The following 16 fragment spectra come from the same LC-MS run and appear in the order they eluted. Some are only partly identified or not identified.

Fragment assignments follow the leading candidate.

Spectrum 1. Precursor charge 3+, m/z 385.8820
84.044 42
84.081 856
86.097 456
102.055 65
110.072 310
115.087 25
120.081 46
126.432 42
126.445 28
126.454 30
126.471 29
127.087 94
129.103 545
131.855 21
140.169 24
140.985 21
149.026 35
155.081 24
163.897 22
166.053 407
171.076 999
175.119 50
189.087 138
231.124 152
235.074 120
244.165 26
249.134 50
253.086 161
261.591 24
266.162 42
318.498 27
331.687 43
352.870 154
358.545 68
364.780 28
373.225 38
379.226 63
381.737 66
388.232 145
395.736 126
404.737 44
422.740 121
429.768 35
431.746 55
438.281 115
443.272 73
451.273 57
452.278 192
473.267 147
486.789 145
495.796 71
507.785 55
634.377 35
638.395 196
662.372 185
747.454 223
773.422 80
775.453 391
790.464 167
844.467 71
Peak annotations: 84.081 imm K-NH3 | 86.097 imm L/I | 102.055 y1-CH4SO+ | 110.072 imm H | 166.053 y1+ | 189.087 y2-CH4SO+ | 235.074 y2-H2O+ | 249.134 b2-NH3+ | 253.086 y2+ | 266.162 b2+ | 395.736 b7++ | 443.272 b8-H2O++ | 452.278 b8++ | 486.789 b9-H2O++ | 495.796 b9++ | 790.464 b7+
Candidate: KHTRPGLLSM[Oxidation]
Probability: 0.70

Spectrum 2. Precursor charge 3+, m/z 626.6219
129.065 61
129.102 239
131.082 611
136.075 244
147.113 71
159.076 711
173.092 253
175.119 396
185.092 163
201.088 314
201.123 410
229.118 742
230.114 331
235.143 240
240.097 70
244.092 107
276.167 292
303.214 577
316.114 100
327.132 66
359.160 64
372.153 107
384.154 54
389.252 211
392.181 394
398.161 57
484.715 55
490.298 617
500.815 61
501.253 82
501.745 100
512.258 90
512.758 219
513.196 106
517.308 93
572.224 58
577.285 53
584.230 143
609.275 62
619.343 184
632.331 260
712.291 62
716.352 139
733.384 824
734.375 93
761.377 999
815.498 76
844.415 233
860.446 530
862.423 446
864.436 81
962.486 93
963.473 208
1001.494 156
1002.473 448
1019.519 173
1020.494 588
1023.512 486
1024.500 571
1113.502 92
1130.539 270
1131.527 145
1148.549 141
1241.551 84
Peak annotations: 129.065 internal GA | 131.082 a2+ | 159.076 b2+ | 173.092 internal AE-CO | 175.119 y1+ | 201.088 internal AE | 230.114 b3+ | 244.092 internal Q[Deamidated]N | 276.167 y2+ | 316.114 internal AED | 359.160 b4+ | 372.153 internal DGAQ | 389.252 y3+ | 490.298 y4+ | 501.745 y9-H2O++ | 513.196 b6-H2O+ | 584.230 b7-H2O+ | 619.343 y5+ | 712.291 b8-H2O+ | 716.352 y6-NH3+ | 733.384 y6+ | 844.415 y7-H2O+ | 862.423 y7+ | 963.473 y8+ | 1020.494 y9+ | 1130.539 y10-H2O+ | 1131.527 y10-NH3+ | 1148.549 y10+
Candidate: SAAEDGAQQGTQ[Deamidated]NETLTR
Probability: 0.98
PTMs: deamidation on Q12
Monoisotopic mass: 1876.8399 Da
Intensity explained: 49%
Species: Sordaria macrospora

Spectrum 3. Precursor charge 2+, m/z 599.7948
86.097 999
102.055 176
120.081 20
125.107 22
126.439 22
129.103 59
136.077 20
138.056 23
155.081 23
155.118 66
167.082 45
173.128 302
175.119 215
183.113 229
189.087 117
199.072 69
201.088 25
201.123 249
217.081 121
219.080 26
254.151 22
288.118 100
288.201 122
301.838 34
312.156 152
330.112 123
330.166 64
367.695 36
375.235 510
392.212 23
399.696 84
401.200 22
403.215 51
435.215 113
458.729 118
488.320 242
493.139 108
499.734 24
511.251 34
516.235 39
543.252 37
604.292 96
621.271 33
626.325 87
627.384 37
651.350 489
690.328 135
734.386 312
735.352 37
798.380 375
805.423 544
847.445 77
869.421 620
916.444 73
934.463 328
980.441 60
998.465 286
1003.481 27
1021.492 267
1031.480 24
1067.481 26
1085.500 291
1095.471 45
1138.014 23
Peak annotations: 86.097 imm L/I | 102.055 imm E | 173.128 a2+ | 175.119 y1+ | 183.113 b2-H2O+ | 189.087 internal SE-CO | 199.072 internal SE-H2O | 201.088 internal EA | 201.123 b2+ | 217.081 internal SE | 219.080 internal AM[Oxidation] | 288.118 internal SEA | 288.201 y2+ | 312.156 b3-H2O+ | 330.166 b3+ | 367.695 y6-CH4SO++ | 375.235 y3+ | 399.696 y6++ | 401.200 b4+ | 403.215 y7-CH4SO++ | 435.215 y7++ | 488.320 y4+ | 499.734 y8++ | 511.251 y9-CH4SO++ | 543.252 y9++ | 651.350 y5+ | 734.386 y6-CH4SO+ | 798.380 y6+ | 805.423 y7-CH4SO+ | 869.421 y7+ | 934.463 y8-CH4SO+ | 998.465 y8+ | 1021.492 y9-CH4SO+ | 1067.481 y9-H2O+ | 1085.500 y9+
Candidate: LSEAM[Oxidation]M[Dioxidation]LSLR
Probability: 0.90
PTMs: oxidation on M5 and dioxidation on M6
Monoisotopic mass: 1197.5733 Da
Intensity explained: 83%
Species: Sordaria macrospora

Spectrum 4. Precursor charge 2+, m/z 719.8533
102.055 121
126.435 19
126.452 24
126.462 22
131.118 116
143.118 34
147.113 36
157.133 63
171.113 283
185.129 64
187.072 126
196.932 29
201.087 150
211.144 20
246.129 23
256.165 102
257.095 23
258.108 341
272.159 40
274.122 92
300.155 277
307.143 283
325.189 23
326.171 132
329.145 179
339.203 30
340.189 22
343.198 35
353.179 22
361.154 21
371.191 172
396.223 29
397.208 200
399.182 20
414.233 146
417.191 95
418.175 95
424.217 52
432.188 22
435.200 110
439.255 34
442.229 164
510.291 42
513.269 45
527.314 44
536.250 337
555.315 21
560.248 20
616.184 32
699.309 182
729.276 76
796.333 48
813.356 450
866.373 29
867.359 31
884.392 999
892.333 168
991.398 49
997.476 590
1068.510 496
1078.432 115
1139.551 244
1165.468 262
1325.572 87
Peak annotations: 102.055 imm E | 143.118 a2+ | 147.113 y1+ | 157.133 internal AL-CO | 171.113 b2+ | 185.129 internal AL | 187.072 internal GE | 201.087 internal EA | 256.165 internal AAL | 258.108 internal GEA | 272.159 a3+ | 300.155 b3+ | 307.143 y2+ | 329.145 internal GEAA | 343.198 a4+ | 353.179 b4-H2O+ | 371.191 b4+ | 414.233 a5+ | 417.191 y3-H2O+ | 418.175 y3-NH3+ | 424.217 b5-H2O+ | 435.200 y3+ | 442.229 b5+ | 527.314 a6+ | 536.250 y4+ | 555.315 b6+ | 699.309 y5+ | 796.333 y6-NH3+ | 813.356 y6+ | 867.359 y7-NH3+ | 884.392 y7+ | 997.476 y8+ | 1068.510 y9+ | 1139.551 y10+
Candidate: LGEAALANYTQC[Carbamidomethyl]K
Probability: 0.99
PTMs: carbamidomethylation on C12
Monoisotopic mass: 1437.6922 Da
Intensity explained: 78%
Species: Sordaria macrospora

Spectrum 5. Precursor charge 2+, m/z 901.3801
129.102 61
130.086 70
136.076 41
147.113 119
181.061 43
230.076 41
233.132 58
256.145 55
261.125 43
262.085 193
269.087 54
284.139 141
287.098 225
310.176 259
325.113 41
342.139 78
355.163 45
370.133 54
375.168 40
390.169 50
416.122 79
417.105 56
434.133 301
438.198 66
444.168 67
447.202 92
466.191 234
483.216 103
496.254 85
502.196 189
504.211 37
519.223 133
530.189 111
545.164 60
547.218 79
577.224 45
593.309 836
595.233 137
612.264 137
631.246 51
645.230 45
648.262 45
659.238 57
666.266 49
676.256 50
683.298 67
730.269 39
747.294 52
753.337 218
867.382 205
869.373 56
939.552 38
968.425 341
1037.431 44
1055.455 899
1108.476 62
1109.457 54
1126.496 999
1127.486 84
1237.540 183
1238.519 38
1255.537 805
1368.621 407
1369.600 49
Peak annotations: 129.102 y1-H2O+ | 130.086 y1-NH3+ | 136.076 imm Y | 147.113 y1+ | 230.076 internal DN | 233.132 internal M[Oxidation]L-CO | 256.145 internal PW-CO | 261.125 internal M[Oxidation]L | 262.085 internal NM[Oxidation] | 269.087 b3-H2O+ | 284.139 internal PW | 287.098 b3+ | 310.176 y2+ | 370.133 b4-CH4SO+ | 375.168 internal NM[Oxidation]L | 390.169 internal M[Oxidation]LE | 416.122 b4-H2O+ | 417.105 b4-NH3+ | 434.133 b4+ | 444.168 internal C[Carbamidomethyl]PW | 447.202 internal PWY | 483.216 b5-CH4SO+ | 496.254 y3+ | 504.211 internal NM[Oxidation]LE | 519.223 y8-H2O++ | 530.189 b5-NH3+ | 547.218 b5+ | 593.309 y4+ | 612.264 b6-CH4SO+ | 648.262 a6+ | 659.238 b6-NH3+ | 676.256 b6+ | 683.298 b7-CH4SO+ | 730.269 b7-NH3+ | 747.294 b7+ | 753.337 y5+ | 867.382 y6+ | 869.373 precursor-CH4SO++ | 968.425 y7+ | 1055.455 y8+ | 1108.476 y9-H2O+ | 1126.496 y9+ | 1238.519 y10-NH3+ | 1255.537 y10+ | 1368.621 y11+
Candidate: GDNM[Oxidation]LEASTNC[Carbamidomethyl]PWYK
Probability: 0.99
PTMs: oxidation on M4 and carbamidomethylation on C11
Monoisotopic mass: 1800.7447 Da
Intensity explained: 84%
Species: Sordaria macrospora

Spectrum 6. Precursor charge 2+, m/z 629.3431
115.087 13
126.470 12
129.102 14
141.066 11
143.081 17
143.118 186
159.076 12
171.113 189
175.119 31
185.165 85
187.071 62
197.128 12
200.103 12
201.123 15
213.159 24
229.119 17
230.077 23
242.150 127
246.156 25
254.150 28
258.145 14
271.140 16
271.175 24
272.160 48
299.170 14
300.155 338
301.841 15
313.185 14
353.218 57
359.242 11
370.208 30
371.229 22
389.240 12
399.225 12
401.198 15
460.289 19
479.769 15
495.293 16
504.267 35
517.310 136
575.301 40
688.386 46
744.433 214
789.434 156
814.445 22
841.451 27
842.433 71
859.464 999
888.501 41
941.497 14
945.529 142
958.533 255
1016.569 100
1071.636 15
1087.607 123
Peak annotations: 143.118 internal LG-CO | 159.076 a2+ | 171.113 internal LG | 175.119 y1+ | 185.165 internal LV-CO | 187.071 b2+ | 201.123 internal DL-CO | 213.159 internal LV | 229.119 internal DL | 230.077 internal N[Deamidated]N | 246.156 y2+ | 272.160 a3+ | 300.155 b3+ | 359.242 y3+ | 371.229 a4+ | 399.225 b4+ | 460.289 y4+ | 479.769 y9++ | 517.310 y5+ | 744.433 y7+ | 841.451 y8-H2O+ | 842.433 y8-NH3+ | 859.464 y8+ | 941.497 y9-NH3+ | 958.533 y9+
Candidate: ADLVN[Deamidated]NLGTIAR
Probability: 0.95
PTMs: deamidation on N5
Monoisotopic mass: 1256.6725 Da
Intensity explained: 71%
Species: Sordaria macrospora

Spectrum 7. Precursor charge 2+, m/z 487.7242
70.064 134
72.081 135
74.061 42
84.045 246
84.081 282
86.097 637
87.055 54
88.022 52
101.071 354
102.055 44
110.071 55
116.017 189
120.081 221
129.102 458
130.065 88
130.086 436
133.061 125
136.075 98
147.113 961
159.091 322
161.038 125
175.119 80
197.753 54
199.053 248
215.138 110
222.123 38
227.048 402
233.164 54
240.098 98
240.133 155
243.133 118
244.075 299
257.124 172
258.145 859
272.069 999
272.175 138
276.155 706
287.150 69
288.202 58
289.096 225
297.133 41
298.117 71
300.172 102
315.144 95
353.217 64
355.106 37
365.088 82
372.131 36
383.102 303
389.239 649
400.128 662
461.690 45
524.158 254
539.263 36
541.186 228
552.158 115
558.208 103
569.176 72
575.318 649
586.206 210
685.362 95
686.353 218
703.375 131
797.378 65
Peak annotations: 84.045 imm E-H2O | 84.081 imm K-NH3 | 86.097 imm L/I | 101.071 imm Q | 102.055 imm E | 129.102 y1-H2O+ | 130.086 y1-NH3+ | 147.113 y1+ | 159.091 imm W | 215.138 internal LE-CO | 240.098 internal Q[Ammonia-loss]Q | 243.133 internal LE | 244.075 a2+ | 258.145 y2-H2O+ | 272.069 b2+ | 272.175 internal WL-CO | 276.155 y2+ | 287.150 internal QW-CO | 300.172 internal WL | 315.144 internal QW | 372.131 a3+ | 383.102 b3-NH3+ | 389.239 y3+ | 400.128 b3+ | 539.263 internal Q[Ammonia-loss]QWL | 558.208 a4+ | 569.176 b4-NH3+ | 575.318 y4+ | 586.206 b4+ | 685.362 y5-H2O+ | 686.353 y5-NH3+ | 703.375 y5+ | 797.378 y6-NH3+
Candidate: C[Carbamidomethyl]Q[Ammonia-loss]QWLEK
Probability: 0.70

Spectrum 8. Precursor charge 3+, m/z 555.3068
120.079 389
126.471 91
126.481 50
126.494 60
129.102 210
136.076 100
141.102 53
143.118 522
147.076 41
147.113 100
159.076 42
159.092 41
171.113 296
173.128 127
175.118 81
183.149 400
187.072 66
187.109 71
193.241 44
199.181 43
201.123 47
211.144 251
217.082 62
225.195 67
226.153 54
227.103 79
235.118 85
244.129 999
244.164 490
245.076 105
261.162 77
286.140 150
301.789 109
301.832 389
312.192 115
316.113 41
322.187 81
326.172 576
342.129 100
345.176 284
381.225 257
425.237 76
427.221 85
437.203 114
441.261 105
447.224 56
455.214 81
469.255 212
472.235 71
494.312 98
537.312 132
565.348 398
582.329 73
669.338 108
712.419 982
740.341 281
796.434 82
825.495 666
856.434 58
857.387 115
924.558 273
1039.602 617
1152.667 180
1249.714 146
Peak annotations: 120.079 imm F | 129.102 y1-H2O+ | 143.118 a2+ | 147.113 y1+ | 159.076 internal AD-CO | 171.113 b2+ | 183.149 internal PI-CO | 187.072 internal AD | 211.144 internal PI | 217.082 internal DE-CO | 226.153 y2-H2O+ | 227.103 internal EP | 235.118 internal HP | 244.164 y2+ | 245.076 internal DE | 261.162 internal LF | 286.140 b3+ | 316.113 internal ADE | 322.187 internal ALH | 326.172 internal PID | 342.129 internal DEP | 381.225 y3+ | 425.237 internal PIDV | 455.214 internal DEPI | 469.255 internal FALH | 494.312 y4+ | 565.348 y5+ | 712.419 y6+ | 740.341 b7+ | 825.495 y7+ | 924.558 y8+ | 1039.602 y9+ | 1152.667 y10+ | 1249.714 y11+
Candidate: VADEPIDVLFALHPK
Probability: 0.99
PTMs: none
Monoisotopic mass: 1662.8981 Da
Intensity explained: 69%
Species: Sordaria macrospora

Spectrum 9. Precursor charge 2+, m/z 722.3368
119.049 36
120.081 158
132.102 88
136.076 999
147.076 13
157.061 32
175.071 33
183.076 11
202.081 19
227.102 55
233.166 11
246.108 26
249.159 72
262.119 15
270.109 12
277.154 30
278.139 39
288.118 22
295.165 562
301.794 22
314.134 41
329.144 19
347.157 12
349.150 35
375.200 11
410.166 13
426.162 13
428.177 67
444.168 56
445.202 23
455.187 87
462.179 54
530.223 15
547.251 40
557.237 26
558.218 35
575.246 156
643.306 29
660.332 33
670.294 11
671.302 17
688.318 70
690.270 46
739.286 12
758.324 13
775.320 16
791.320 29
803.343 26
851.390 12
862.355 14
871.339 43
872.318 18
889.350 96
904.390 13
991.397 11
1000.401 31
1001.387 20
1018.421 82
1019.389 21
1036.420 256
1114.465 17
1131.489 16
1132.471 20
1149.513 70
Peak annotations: 120.081 imm F | 132.102 y1+ | 136.076 imm Y | 147.076 a2+ | 157.061 b2-H2O+ | 175.071 b2+ | 202.081 internal SN | 227.102 internal PE | 246.108 b3+ | 262.119 internal NF | 270.109 internal ATD-H2O | 277.154 y2-H2O+ | 288.118 internal ATD | 295.165 y2+ | 314.134 internal TDP | 329.144 b4-H2O+ | 347.157 b4+ | 349.150 internal SNF | 375.200 internal NFI | 428.177 internal PESN | 444.168 b5-H2O+ | 462.179 b5+ | 575.246 internal PESNF | 775.320 b8+ | 871.339 b9-H2O+ | 872.318 b9-NH3+ | 889.350 b9+ | 1018.421 b10-H2O+ | 1019.389 b10-NH3+ | 1036.420 b10+ | 1131.489 b11-H2O+ | 1132.471 b11-NH3+ | 1149.513 b11+
Candidate: SSATDPESNFIYL
Probability: 0.99
PTMs: none
Monoisotopic mass: 1442.6565 Da
Intensity explained: 79%
Species: Sordaria macrospora

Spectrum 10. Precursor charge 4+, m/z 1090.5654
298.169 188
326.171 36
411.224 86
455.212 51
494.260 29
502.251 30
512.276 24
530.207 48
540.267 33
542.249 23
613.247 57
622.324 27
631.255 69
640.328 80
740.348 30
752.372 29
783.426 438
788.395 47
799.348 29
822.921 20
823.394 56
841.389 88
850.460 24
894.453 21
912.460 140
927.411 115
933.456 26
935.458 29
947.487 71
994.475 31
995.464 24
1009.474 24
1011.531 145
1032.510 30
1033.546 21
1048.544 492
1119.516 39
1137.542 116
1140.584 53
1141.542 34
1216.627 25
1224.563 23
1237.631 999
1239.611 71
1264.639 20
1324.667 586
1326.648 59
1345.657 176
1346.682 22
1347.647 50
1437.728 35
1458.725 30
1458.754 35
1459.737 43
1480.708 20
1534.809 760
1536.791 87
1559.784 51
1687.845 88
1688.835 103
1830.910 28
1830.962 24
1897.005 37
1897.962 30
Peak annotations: 326.171 internal PEV | 411.224 internal LPAE | 455.212 internal PEVE | 502.251 y4+ | 512.276 b5+ | 530.207 internal PSTED | 540.267 internal PAIEE | 631.255 internal PSTEDT | 640.328 internal PAEITQ | 783.426 y7+ | 788.395 b7+ | 822.921 y15-H2O++ | 894.453 y8-H2O+ | 912.460 y8+ | 935.458 b8+ | 1011.531 y9+ | 1048.544 b9+ | 1140.584 y10+ | 1216.627 b11+ | 1237.631 y11+ | 1264.639 b23++ | 1324.667 y12+ | 1345.657 b12+ | 1437.728 y13+ | 1458.754 b13+ | 1534.809 y14+ | 1559.784 b14+ | 1687.845 b15+ | 1688.835 b15+ isotope | 1830.962 y17+
Candidate: TPANKFEFLPAEITQPLPSTEDTPAQPISPEVEPAIEEPK picked at isotope +1
Probability: 0.85
PTMs: none
Monoisotopic mass: 4357.1893 Da
Intensity explained: 75%
Species: Sordaria macrospora

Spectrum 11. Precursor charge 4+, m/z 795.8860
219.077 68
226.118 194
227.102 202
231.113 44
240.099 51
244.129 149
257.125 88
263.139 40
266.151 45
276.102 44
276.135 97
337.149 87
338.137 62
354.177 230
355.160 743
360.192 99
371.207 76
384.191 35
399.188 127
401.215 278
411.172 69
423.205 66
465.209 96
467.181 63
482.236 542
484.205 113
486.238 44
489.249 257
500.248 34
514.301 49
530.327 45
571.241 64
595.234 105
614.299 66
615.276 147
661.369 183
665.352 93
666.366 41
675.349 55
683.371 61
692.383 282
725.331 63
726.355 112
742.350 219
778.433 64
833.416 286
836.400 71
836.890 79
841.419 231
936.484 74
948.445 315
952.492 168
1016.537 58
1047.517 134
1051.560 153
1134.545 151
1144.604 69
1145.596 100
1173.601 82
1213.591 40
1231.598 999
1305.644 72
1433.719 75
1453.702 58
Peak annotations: 219.077 b2+ | 226.118 internal PAG | 266.151 internal PPA | 276.102 b3+ | 384.191 y3-NH3+ | 399.188 internal PSVD | 401.215 y3+ | 514.301 y4+ | 571.241 internal PSVDGD | 661.369 y5+ | 833.416 y7+ | 948.445 y8+ | 1047.517 y9+ | 1134.545 y10+ | 1231.598 y11+
Candidate: AM[Oxidation]GYSVENHPPAGLFTFIPSVDGDFIPER picked at isotope +1
Probability: 0.90
PTMs: oxidation on M2
Monoisotopic mass: 3178.5070 Da
Intensity explained: 33%
Species: Sordaria macrospora

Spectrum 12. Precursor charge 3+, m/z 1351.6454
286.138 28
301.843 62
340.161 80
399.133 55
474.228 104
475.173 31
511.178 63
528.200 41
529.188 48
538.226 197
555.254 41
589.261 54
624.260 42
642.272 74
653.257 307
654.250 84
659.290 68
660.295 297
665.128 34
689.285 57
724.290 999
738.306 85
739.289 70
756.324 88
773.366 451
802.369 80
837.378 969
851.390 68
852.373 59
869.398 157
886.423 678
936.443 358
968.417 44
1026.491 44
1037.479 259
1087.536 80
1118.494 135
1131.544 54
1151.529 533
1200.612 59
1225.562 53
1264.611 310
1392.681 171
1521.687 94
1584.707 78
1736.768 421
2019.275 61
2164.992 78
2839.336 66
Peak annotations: 340.161 internal PNQ | 474.228 y4-CH4SO+ | 475.173 b5+ | 528.200 b6-H2O+ | 529.188 b6-NH3+ | 538.226 y4+ | 642.272 b7-NH3+ | 653.257 y5+ | 659.290 b7+ | 660.295 y6-CH4SO+ | 689.285 internal PNQFSD | 724.290 y6+ | 756.324 b8-NH3+ | 837.378 y7+ | 869.398 b9-NH3+ | 886.423 b9+ | 936.443 y8+ | 1037.479 y9+ | 1087.536 y10-CH4SO+ | 1151.529 y10+ | 1200.612 y11-CH4SO+ | 1225.562 b12+ | 1264.611 y11+ | 1392.681 y12+ | 1521.687 y13+ | 1736.768 y15+ | 2164.992 y20+
Candidate: NADSSALNLPNQFSDLSLNGSGISQEQLNTVIADM[Oxidation]ESR picked at isotope +1
Probability: 0.85
PTMs: oxidation on M35
Monoisotopic mass: 4050.9076 Da
Intensity explained: 79%
Species: Sordaria macrospora

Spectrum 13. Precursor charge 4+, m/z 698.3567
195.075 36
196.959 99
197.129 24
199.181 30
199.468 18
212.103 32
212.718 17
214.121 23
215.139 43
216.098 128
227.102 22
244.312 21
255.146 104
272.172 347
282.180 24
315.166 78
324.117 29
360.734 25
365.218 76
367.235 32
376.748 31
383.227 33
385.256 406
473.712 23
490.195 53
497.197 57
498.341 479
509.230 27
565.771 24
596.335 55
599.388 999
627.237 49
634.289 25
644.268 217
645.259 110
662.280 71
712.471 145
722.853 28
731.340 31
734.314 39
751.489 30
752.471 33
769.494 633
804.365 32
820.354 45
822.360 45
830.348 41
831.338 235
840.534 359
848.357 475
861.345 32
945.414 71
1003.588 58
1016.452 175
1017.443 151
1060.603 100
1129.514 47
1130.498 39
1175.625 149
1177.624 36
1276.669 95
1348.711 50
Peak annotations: 195.075 b2-NH3+ | 197.129 internal IT-H2O | 212.103 b2+ | 214.121 internal NV | 215.139 internal IT | 216.098 internal TN | 227.102 internal PE | 255.146 y2-NH3+ | 272.172 y2+ | 282.180 internal PAI | 315.166 internal TNV | 324.117 b3-NH3+ | 383.227 internal PAIT | 385.256 y3+ | 497.197 b5-H2O+ | 498.341 y4+ | 599.388 y5+ | 644.268 b6-H2O+ | 645.259 b6-NH3+ | 662.280 b6+ | 712.471 y6+ | 734.314 internal PESSFW | 751.489 y7-H2O+ | 752.471 y7-NH3+ | 769.494 y7+ | 830.348 b7-H2O+ | 831.338 b7-NH3+ | 840.534 y8+ | 848.357 b7+ | 945.414 b8+ | 1003.588 y9+ | 1016.452 b9+ | 1060.603 y10+ | 1129.514 b10+ | 1175.625 y11+ | 1276.669 y12+
Candidate: NPESSFWPAITNVATN[Deamidated]GYAGLTIIPR
Probability: 0.85
PTMs: deamidation on N16
Monoisotopic mass: 2789.4024 Da
Intensity explained: 84%
Species: Sordaria macrospora

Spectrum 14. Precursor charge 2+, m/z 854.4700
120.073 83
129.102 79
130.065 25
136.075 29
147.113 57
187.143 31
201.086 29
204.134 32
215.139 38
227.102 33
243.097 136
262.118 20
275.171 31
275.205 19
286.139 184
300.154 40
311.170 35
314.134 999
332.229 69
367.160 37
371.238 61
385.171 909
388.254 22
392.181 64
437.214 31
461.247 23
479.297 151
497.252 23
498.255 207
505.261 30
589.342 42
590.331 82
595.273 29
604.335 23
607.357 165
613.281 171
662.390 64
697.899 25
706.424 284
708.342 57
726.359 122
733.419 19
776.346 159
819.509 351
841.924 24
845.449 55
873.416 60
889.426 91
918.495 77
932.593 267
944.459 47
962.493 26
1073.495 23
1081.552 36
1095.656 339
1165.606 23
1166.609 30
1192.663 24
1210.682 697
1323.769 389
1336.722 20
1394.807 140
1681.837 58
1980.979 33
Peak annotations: 129.102 y1-H2O+ | 136.075 imm Y | 147.113 y1+ | 243.097 b2+ | 275.205 y2+ | 286.139 a3+ | 300.154 internal ALD | 314.134 b3+ | 332.229 y3+ | 367.160 b4-H2O+ | 385.171 b4+ | 392.181 internal LDY | 461.247 internal QFGK | 479.297 y4+ | 498.255 b5+ | 590.331 y5-NH3+ | 595.273 b6-H2O+ | 607.357 y5+ | 613.281 b6+ | 662.390 y11++ | 697.899 y12++ | 706.424 y6+ | 733.419 y13++ | 776.346 b7+ | 819.509 y7+ | 889.426 b8+ | 932.593 y8+ | 1095.656 y9+ | 1192.663 y10-H2O+ | 1210.682 y10+ | 1323.769 y11+ | 1394.807 y12+
Candidate: [Formyl]-VDAALDYLLVQFGKK
Probability: 0.90
PTMs: formylation on the N-terminus
Monoisotopic mass: 1706.9243 Da
Intensity explained: 83%
Species: Sordaria macrospora

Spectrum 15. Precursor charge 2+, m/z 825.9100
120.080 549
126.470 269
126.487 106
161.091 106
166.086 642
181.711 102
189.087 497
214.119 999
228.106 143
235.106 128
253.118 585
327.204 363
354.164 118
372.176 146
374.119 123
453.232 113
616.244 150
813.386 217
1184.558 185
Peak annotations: 120.080 imm F | 161.091 internal TS-CO | 166.086 y1+ | 189.087 internal TS | 214.119 b2+ | 235.106 y2-H2O+ | 253.118 y2+ | 327.204 b3+ | 354.164 y3+ | 372.176 internal EIE | 374.119 internal EDE | 813.386 b7+ | 1184.558 b10+
Candidate: VNILEDEIEEITSF
Probability: 0.99
PTMs: none
Monoisotopic mass: 1649.8036 Da
Intensity explained: 84%
Species: Sordaria macrospora

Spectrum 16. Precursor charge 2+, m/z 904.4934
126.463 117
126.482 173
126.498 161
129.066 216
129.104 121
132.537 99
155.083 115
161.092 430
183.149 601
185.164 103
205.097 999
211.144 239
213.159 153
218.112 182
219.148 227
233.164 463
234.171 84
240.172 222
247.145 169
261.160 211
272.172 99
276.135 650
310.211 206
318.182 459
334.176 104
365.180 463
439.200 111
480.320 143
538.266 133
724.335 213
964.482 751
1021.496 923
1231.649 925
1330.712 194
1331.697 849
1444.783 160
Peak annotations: 161.092 y2+ | 218.112 y3+ | 219.148 a2+ | 247.145 b2+ | 276.135 internal FGA | 310.211 internal PIV | 318.182 internal LFG | 334.176 b3+ | 365.180 y4+ | 538.266 b5+ | 964.482 b9+ | 1021.496 b10+ | 1231.649 b12+ | 1330.712 b13+
Candidate: VFSGFGQQLGPIVLFGAA
Probability: 0.99
PTMs: none
Monoisotopic mass: 1806.9669 Da
Intensity explained: 51%
Species: Sordaria macrospora

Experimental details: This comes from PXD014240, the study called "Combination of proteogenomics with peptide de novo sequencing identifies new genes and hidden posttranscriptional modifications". The material is from Sordaria macrospora. The sample: strain: R19027 (wild type); genotype: wild type; genome: PRJNA391581; material: mycelium; time: 7 days; medium: BMM liquid medium; method: trypsin digestion, pH 8. Enzyme: trypsin.